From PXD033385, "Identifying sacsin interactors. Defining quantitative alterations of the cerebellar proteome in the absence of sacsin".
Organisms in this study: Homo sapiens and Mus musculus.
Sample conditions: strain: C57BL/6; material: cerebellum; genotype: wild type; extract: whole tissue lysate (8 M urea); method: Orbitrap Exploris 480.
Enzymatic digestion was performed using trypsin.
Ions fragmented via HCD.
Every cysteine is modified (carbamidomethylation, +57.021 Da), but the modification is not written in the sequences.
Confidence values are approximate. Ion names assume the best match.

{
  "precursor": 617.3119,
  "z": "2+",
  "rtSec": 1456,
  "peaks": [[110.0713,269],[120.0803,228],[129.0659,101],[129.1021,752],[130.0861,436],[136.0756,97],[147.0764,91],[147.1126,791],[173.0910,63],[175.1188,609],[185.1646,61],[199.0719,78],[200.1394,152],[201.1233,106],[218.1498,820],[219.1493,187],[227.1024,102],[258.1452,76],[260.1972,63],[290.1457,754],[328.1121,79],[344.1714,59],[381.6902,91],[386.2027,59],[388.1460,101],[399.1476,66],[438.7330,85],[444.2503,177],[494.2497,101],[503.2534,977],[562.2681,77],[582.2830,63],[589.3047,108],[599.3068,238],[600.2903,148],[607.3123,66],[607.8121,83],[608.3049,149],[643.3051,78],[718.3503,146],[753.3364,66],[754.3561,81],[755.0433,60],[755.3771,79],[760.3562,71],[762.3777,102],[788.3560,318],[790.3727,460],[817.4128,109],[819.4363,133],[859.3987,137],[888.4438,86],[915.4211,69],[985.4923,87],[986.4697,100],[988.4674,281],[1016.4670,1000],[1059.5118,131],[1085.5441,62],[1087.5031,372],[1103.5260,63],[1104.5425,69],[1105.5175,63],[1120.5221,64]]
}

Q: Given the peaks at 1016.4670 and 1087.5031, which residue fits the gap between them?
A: Subtraction gives 71.0361, which matches the residue mass of alanine (A) (71.0371).

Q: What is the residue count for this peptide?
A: Length: 10 residues.

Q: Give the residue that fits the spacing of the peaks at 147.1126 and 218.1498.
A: The gap comes to 71.0372. The residue that fits is alanine (A), residue mass 71.0371.

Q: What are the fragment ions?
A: 147.11 -> y1, 218.15 -> y2, 438.73 -> y7 2+, 503.25 -> y8 2+, 1120.52 -> y9, 643.31 -> b5, 790.37 -> b6, 1016.47 -> b8, 1087.50 -> b9, 129.10 -> y1-H2O, 130.09 -> y1-NH3, 200.14 -> y2-H2O, 988.47 -> y8-NH3, 494.25 -> y8-H2O 2+, 201.12 -> a2, 762.38 -> a6, 1059.51 -> a9, 608.30 -> precursor-H2O 2+, 227.10 -> internal PE, 120.08 -> F immonium

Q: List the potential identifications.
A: LDEREFPEAK, probability 90%